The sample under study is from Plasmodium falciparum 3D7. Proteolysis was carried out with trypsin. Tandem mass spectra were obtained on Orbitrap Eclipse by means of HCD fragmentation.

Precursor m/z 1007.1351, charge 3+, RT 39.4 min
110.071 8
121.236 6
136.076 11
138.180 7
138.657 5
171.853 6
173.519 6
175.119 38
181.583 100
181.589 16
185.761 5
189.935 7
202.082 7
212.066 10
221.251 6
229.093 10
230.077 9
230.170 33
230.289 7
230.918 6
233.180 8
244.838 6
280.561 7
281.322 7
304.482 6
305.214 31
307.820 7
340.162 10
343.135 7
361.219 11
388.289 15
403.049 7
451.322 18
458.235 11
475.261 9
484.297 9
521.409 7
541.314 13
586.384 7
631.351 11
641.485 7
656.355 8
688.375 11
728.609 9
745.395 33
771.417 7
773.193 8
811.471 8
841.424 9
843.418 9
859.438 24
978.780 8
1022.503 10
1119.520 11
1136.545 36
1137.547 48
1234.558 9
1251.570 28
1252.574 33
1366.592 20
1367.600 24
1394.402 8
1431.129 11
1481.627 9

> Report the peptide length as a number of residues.
The peptide has 22 residues.

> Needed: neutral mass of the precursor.
With 1.00728 as the proton mass, (m/z − 1.00728) × 3 = 3018.383 Da.

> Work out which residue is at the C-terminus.
Residue: arginine (R).

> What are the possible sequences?
[TMTpro]-K[TMTpro]NDDNNNDDDDNYNGGGVNSVR 0.99

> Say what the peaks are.
Imm-Y at 136.076, y1 at 175.119, int NGG at 229.093, tag ion at 305.214, int NNN at 343.135, y3 at 361.219, y4-NH3 at 458.235, y4 at 475.261, b4++ at 541.314, y6 at 631.351, y7 at 688.375, y8 at 745.395, y9-H2O at 841.424, y9 at 859.438, y10 at 1022.503, y11-NH3 at 1119.520, y11 at 1136.545, y11 iso1 at 1137.547, y12 at 1251.570, y12 iso1 at 1252.574, y13 at 1366.592, y13 iso1 at 1367.600, y14 at 1481.627

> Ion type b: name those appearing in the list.
b4.

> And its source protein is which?
Pre-mRNA-splicing helicase BRR2, putative (PF3D7_0422500, Q8IFP1), residues 930 to 951.

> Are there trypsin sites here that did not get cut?
1 missed, following K1.